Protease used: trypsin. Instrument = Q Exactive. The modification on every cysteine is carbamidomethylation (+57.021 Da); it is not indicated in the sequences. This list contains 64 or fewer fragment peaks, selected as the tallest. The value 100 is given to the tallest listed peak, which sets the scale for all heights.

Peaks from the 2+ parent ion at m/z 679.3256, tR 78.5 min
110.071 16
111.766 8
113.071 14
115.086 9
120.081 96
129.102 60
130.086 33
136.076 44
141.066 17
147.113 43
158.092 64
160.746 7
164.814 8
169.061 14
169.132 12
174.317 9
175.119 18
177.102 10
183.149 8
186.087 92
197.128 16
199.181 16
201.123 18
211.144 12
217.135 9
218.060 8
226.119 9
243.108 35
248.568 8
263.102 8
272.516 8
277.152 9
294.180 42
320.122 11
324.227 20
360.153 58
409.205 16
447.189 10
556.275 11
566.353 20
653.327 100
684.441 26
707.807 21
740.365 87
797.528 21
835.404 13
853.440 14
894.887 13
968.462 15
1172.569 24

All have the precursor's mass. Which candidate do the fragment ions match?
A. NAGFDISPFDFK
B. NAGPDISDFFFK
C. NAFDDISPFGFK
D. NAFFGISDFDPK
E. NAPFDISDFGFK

Candidate A.

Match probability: 99%
Peaks accounted for: {"immonium F": 120.081, "y1-H2O": 129.102, "y1-NH3": 130.086, "y1": 147.113, "a2": 158.092, "b2-NH3": 169.061, "b2": 186.087, "IS internal": 201.123, "b3": 243.108, "FD internal": 263.102, "y2-NH3": 277.152, "y2": 294.180, "GFD internal": 320.122, "PFD internal": 360.153, "y3": 409.205, "SPFD internal": 447.189, "y4": 556.275, "y5": 653.327, "y6": 740.365, "y7": 853.440, "y8": 968.462, "y10": 1172.569}